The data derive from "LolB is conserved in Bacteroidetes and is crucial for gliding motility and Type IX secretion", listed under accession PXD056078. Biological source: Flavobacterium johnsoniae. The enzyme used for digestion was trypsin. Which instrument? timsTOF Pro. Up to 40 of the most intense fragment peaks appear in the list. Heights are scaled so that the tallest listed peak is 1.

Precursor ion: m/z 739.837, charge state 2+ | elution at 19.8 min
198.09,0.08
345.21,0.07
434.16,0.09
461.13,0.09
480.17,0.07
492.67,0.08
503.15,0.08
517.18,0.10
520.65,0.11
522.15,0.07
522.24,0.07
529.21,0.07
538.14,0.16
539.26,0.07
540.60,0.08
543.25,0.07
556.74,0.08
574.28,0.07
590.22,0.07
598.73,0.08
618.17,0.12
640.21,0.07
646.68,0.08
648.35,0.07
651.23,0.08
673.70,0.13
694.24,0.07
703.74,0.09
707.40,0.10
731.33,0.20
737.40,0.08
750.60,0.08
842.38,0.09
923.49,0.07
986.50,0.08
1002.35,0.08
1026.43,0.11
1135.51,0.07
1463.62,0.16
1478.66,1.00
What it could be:
1. EFTNFHENDPTK (tentative, 60%)
2. anything else (tentative, 40%)
Peak labels: prec (1478.66); prec-17^2 (731.33); y(3) (345.21); y(5) (574.28)